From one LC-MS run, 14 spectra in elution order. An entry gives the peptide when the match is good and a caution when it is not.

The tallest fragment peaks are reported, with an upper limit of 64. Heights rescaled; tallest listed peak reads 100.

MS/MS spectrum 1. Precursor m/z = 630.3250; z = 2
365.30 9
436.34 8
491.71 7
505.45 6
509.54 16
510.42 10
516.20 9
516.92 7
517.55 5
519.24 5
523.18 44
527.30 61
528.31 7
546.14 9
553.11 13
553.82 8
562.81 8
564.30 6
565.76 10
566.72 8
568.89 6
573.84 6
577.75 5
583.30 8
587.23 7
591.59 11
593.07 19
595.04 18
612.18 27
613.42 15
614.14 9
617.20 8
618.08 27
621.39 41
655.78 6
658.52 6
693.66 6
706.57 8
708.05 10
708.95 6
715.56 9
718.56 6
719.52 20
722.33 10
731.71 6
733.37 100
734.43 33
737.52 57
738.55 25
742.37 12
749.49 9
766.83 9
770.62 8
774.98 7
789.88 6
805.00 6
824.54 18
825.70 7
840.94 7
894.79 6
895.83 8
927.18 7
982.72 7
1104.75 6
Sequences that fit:
#1 LIATQPISASDSG	90%
Monoisotopic mass: 1258.6405 Da
Neutral mass: 1258.635 Da
Identified fragments:
365.30: y4
436.34: y5
523.18: y6
733.37: y8
527.30: b5
737.52: b7
824.54: b8
982.72: b10
719.52: b7-H2O
621.39: precursor-H2O 2+
528.31: b5 isotope
734.43: y8 isotope
738.55: b7 isotope
825.70: b8 isotope

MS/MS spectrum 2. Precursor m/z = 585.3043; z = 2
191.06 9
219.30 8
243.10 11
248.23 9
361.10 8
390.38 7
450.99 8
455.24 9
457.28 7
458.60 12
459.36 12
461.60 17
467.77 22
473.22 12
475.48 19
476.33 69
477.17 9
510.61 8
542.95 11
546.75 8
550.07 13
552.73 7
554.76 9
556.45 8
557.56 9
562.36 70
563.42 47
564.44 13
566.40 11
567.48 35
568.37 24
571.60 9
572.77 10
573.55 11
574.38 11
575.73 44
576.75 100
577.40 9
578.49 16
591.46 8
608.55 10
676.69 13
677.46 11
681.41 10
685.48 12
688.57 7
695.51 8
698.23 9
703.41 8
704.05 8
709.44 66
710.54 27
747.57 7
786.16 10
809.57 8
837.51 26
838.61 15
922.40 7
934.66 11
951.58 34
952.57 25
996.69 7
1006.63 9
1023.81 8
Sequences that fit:
#1 AFNQFSNLTK	99%
Monoisotopic mass: 1168.5877 Da
Neutral mass: 1168.594 Da
Identified fragments:
248.23: y2
475.48: y4
562.36: y5
709.44: y6
837.51: y7
951.58: y8
476.33: y8 2+
550.07: y9 2+
219.30: b2
695.51: b6
809.57: b7
922.40: b8
457.28: y4-H2O
576.75: precursor-H2O 2+
710.54: y6 isotope
838.61: y7 isotope
952.57: y8 isotope

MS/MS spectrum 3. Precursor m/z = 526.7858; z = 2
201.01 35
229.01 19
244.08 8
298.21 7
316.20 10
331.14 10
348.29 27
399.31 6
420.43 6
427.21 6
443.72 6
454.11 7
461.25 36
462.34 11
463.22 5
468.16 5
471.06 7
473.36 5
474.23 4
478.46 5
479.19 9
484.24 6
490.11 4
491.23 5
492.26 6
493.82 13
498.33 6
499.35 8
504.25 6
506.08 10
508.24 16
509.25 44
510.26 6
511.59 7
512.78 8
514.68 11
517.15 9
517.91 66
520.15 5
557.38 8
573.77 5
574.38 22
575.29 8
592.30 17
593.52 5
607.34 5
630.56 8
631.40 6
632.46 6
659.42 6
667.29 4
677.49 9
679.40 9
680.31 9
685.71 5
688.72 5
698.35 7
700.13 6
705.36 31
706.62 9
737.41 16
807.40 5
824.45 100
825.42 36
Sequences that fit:
#1 DISYLISNK	99%
Monoisotopic mass: 1051.5550 Da
Neutral mass: 1051.557 Da
Identified fragments:
348.29: y3
461.25: y4
574.38: y5
737.41: y6
824.45: y7
229.01: b2
316.20: b3
479.19: b4
592.30: b5
705.36: b6
244.08: y2-NH3
331.14: y3-NH3
557.38: y5-NH3
807.40: y7-NH3
298.21: b3-H2O
201.01: a2
517.91: precursor-H2O 2+
462.34: y4 isotope
575.29: y5 isotope
825.42: y7 isotope

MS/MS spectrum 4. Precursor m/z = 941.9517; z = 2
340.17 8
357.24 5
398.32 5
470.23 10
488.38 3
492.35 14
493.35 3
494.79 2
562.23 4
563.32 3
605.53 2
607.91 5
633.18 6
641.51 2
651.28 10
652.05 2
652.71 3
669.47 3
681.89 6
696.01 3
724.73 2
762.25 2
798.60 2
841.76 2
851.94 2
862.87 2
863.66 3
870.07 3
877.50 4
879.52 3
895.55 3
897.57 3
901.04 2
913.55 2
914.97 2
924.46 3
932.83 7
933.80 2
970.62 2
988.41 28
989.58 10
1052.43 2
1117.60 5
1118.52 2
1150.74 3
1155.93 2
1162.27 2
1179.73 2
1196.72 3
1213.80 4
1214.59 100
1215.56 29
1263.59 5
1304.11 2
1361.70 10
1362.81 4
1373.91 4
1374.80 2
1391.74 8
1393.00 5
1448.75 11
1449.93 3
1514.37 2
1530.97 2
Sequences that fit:
#1 ASLYSFPEPEAAQPM(ox)TK	99%
Monoisotopic mass: 1881.8819 Da
Neutral mass: 1881.889 Da
Identified fragments:
492.35: y4
988.41: y9
494.79: y9 2+
1117.60: y10
1214.59: y11
607.91: y11 2+
1361.70: y12
1448.75: y13
669.47: b6
895.55: b8
1263.59: b12
1391.74: b13
970.62: y9-H2O
1196.72: y11-H2O
651.28: b6-H2O
877.50: b8-H2O
493.35: y4 isotope
989.58: y9 isotope
1118.52: y10 isotope
1215.56: y11 isotope
1362.81: y12 isotope
1449.93: y13 isotope

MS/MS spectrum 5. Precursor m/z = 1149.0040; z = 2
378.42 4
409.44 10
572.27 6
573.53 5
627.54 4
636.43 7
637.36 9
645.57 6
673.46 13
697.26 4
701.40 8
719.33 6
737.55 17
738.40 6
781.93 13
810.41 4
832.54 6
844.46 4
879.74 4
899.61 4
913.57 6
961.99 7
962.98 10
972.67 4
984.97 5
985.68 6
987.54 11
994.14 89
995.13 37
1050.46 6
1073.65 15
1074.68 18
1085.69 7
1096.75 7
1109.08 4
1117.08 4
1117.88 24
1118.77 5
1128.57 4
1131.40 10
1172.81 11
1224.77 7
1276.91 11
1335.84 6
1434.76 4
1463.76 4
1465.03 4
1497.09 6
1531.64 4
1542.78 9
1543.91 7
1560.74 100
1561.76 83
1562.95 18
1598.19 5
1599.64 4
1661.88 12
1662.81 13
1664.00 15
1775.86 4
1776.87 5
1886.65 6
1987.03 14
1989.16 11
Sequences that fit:
#1 YM(ox)PDLTPQYVDDM(ox)DGLYTK	90%
Monoisotopic mass: 2295.9916 Da
Neutral mass: 2295.993 Da
Identified fragments:
1073.65: y9
1172.81: y10
1335.84: y11
1463.76: y12
1560.74: y13
1661.88: y14
1987.03: y17
994.14: y17 2+
636.43: b5
737.55: b6
1224.77: b10
1542.78: y13-H2O
719.33: b6-H2O
738.40: b6 isotope
1561.76: y13 isotope
1662.81: y14 isotope

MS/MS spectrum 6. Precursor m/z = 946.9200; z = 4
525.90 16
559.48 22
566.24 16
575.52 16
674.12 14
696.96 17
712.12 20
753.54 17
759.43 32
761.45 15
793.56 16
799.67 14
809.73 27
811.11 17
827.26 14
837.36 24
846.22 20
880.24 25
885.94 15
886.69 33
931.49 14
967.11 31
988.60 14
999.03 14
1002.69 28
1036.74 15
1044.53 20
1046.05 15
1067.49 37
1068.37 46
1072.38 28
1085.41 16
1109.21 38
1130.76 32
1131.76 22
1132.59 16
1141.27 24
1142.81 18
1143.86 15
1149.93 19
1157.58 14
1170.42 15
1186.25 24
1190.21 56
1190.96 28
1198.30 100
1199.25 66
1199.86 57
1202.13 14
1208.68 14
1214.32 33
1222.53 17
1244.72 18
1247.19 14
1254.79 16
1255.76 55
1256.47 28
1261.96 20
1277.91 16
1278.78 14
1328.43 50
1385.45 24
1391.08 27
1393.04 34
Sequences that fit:
#1 KTGDEEVNQEFINM(ox)NESDAHAFDEEWQSEVLK	90%
Monoisotopic mass: 3783.6482 Da
Neutral mass: 3783.651 Da
Identified fragments:
575.52: y5
809.73: y13 2+
1067.49: y18 2+
1141.27: y19 2+
761.45: y19 3+
1198.30: y20 2+
1254.79: y21 2+
1328.43: y22 2+
1393.04: y23 2+
1186.25: y30 3+
759.43: b7
1130.76: b10
566.24: b10 2+
1277.91: b11
1244.72: y10-H2O
1131.76: b10 isotope
1278.78: b11 isotope

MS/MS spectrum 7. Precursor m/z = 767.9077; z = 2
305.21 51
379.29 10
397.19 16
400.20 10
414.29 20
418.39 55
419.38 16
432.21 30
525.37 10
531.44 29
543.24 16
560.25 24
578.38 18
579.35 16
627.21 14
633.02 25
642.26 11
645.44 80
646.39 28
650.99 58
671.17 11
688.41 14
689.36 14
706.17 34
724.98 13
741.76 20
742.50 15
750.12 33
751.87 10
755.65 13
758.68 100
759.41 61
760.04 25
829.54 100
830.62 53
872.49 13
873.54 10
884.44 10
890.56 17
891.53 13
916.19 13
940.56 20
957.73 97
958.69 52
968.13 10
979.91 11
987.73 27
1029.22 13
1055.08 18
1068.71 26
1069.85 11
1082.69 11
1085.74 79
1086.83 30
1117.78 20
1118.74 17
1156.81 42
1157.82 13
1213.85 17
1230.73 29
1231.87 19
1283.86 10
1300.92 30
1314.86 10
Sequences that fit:
#1 SFGSAQQALNILTGK	99%
Monoisotopic mass: 1533.8151 Da
Neutral mass: 1533.801 Da
Identified fragments:
305.21: y3
418.39: y4
531.44: y5
645.44: y6
758.68: y7
829.54: y8
957.73: y9
1085.74: y10
1156.81: y11
1300.92: y13
650.99: y13 2+
379.29: b4
578.38: b6
706.17: b7
890.56: b9
1117.78: b11
1230.73: b12
940.56: y9-NH3
1068.71: y10-NH3
1283.86: y13-NH3
432.21: b5-H2O
560.25: b6-H2O
688.41: b7-H2O
872.49: b9-H2O
419.38: y4 isotope
646.39: y6 isotope
830.62: y8 isotope
958.69: y9 isotope
1069.85: y10-NH3 isotope
1086.83: y10 isotope
1118.74: b11 isotope
1157.82: y11 isotope
1231.87: b12 isotope

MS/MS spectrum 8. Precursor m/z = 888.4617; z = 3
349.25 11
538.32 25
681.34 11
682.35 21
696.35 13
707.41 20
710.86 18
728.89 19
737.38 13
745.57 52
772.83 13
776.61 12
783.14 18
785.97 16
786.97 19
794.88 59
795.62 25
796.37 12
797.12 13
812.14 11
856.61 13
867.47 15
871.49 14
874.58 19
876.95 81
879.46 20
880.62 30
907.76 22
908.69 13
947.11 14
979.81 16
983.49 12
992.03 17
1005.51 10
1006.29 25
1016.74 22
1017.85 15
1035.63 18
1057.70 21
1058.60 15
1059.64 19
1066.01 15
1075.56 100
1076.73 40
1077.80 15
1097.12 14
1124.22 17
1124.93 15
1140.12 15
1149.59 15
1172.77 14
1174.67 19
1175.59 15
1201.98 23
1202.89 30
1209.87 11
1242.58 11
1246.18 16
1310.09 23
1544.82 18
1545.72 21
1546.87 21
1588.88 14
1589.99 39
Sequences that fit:
#1 EGETPPAPAALSSPLAVPALSASSLSSR	90%
Monoisotopic mass: 2662.3814 Da
Neutral mass: 2662.363 Da
Identified fragments:
349.25: y3
707.41: y7
1075.56: y11
538.32: y11 2+
1174.67: y12
907.76: y19 2+
1124.22: y24 2+
682.35: b7
745.57: b16 2+
1588.88: b17
794.88: b17 2+
879.46: b19 2+
1201.98: b26 2+
785.97: b17-H2O 2+
1076.73: y11 isotope
1175.59: y12 isotope

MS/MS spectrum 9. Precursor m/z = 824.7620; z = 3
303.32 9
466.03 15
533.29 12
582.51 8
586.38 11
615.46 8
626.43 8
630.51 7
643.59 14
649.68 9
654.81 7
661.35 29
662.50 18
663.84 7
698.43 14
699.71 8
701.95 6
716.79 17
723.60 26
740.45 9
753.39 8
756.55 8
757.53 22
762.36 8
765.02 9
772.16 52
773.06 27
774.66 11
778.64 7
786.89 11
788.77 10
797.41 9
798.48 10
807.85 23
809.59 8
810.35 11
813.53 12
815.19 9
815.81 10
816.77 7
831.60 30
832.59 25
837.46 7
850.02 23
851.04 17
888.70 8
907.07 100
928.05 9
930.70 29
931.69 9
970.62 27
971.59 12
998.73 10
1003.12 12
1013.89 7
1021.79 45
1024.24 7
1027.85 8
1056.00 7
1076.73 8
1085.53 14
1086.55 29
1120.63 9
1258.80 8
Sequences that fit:
#1 FRLPPPSSDFLADVVGLQTEQR	90%
Monoisotopic mass: 2471.2809 Da
Neutral mass: 2471.264 Da
Identified fragments:
303.32: y2
533.29: y4
661.35: y5
774.66: y6
831.60: y7
930.70: y8
466.03: y8 2+
772.16: b14 2+
850.02: b16 2+
970.62: b18 2+
756.55: y6-H2O
757.53: y6-NH3
813.53: y7-H2O
778.64: b7-NH3
1085.53: y20 2+ or b20 2+

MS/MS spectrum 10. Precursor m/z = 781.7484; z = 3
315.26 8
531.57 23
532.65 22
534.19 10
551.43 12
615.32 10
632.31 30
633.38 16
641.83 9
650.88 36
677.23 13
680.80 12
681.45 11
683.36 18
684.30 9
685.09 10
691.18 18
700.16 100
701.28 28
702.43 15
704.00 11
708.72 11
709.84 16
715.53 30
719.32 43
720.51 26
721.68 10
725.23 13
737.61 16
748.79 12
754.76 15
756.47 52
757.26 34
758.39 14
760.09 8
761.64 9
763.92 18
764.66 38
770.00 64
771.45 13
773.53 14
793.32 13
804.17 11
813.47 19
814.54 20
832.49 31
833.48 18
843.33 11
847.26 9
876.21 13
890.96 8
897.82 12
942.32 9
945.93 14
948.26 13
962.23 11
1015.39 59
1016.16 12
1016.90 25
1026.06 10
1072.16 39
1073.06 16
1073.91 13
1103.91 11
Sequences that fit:
#1 VTTM(ox)TPASNPIIGVLLSTQNNR	99%
Monoisotopic mass: 2342.2264 Da
Neutral mass: 2342.223 Da
Identified fragments:
632.31: y5
719.32: y6
832.49: y7
770.00: y14 2+
897.82: y17 2+
948.26: y18 2+
1072.16: y20 2+
700.16: b14 2+
756.47: b15 2+
615.32: y5-NH3
633.38: y5 isotope
720.51: y6 isotope
833.48: y7 isotope

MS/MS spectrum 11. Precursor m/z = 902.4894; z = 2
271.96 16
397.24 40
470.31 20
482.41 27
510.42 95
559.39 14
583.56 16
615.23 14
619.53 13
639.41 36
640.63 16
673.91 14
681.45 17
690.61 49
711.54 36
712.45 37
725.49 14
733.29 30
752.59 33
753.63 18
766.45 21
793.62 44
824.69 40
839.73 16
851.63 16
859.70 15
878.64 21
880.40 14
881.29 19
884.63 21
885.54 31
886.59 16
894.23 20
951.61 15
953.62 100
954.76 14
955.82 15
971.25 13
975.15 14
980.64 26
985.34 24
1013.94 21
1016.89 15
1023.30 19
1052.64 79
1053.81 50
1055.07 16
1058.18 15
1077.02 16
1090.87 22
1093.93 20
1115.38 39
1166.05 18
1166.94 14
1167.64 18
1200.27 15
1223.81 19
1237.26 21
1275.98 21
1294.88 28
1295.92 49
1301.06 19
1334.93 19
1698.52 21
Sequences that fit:
#1 (pyro)-QVEGIEIVELQLSHVK	99%
Monoisotopic mass: 1802.9778 Da
Neutral mass: 1802.964 Da
Identified fragments:
470.31: y4
583.56: y5
711.54: y6
824.69: y7
953.62: y8
1052.64: y9
1294.88: y11
733.29: y13 2+
397.24: b4
510.42: b5
639.41: b6
752.59: b7
851.63: b8
980.64: b9
1334.93: b12
482.41: a5
753.63: b7 isotope
954.76: y8 isotope
1053.81: y9 isotope

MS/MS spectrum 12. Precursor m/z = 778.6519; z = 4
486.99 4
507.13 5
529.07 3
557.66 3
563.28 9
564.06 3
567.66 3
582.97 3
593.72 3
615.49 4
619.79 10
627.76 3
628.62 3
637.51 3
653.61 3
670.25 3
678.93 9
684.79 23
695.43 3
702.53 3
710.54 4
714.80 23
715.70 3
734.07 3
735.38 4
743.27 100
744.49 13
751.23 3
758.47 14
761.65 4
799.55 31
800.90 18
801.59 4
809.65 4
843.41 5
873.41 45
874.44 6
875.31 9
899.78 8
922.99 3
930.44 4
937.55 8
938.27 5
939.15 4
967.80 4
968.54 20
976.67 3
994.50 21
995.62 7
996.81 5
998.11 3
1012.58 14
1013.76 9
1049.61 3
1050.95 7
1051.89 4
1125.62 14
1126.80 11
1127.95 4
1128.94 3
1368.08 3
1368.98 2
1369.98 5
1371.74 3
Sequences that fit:
#1 IPPELDM(ox)SLLLEFIGANEGTGHFKPLEK	90%
Monoisotopic mass: 3110.5998 Da
Neutral mass: 3110.578 Da
Identified fragments:
678.93: y12 2+
714.80: y13 2+
743.27: y14 2+
799.55: y15 2+
873.41: y16 2+
1012.58: b9
1125.62: b10
563.28: b10 2+
937.55: y17 2+ or y8-H2O
1013.76: b9 isotope
1126.80: b10 isotope

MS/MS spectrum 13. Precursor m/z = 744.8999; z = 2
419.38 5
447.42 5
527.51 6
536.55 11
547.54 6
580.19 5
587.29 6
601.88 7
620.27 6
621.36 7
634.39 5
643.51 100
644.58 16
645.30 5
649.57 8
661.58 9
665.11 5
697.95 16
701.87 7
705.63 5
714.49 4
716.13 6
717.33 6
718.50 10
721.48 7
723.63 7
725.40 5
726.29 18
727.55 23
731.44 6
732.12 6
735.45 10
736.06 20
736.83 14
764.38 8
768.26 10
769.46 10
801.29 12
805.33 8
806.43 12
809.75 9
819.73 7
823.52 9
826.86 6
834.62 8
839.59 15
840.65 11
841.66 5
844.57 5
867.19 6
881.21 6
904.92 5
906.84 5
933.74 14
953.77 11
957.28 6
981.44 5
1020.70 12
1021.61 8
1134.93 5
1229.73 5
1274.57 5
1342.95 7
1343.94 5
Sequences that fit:
#1 ILELEKNEMELK	65%
Neutral mass: 1487.785 Da
Identified fragments:
649.57: y5
1020.70: y8
1229.73: b10
1342.95: b11
823.52: b7-NH3
736.06: precursor-H2O 2+
1021.61: y8 isotope
1343.94: b11 isotope

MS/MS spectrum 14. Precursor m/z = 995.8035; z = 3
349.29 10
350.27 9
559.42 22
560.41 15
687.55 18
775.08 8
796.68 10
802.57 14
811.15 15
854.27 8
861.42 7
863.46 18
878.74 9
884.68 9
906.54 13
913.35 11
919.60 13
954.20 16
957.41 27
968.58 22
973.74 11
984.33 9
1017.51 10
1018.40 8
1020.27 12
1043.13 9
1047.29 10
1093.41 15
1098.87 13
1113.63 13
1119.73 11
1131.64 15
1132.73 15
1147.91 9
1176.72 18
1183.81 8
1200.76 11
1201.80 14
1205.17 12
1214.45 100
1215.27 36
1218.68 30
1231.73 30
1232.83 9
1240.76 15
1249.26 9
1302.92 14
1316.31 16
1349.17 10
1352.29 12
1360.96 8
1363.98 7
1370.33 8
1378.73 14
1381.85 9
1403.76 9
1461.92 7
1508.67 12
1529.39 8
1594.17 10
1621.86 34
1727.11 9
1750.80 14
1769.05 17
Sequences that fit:
#1 NM(ox)NLEGSIQDLFELFSSNENQPLTTK	90%
Monoisotopic mass: 2984.4073 Da
Neutral mass: 2984.389 Da
Identified fragments:
349.29: y3
559.42: y5
687.55: y6
1131.64: y10
1218.68: y11
1249.26: y22 2+
1231.73: b11
1378.73: b12
811.15: b14 2+
884.68: b15 2+
1093.41: b19 2+
1214.45: b21 2+
1113.63: y10-H2O
1461.92: y13-NH3
1047.29: y18-H2O 2+
1205.17: b21-H2O 2+
1360.96: b24-H2O 2+
1232.83: b11 isotope

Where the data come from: The analysed material came from Homo sapiens. Proteins were digested with trypsin. Note that the data were acquired on LTQ Orbitrap Velos with CID fragmentation. Expect fragment mass errors of up to 0.5 m/z.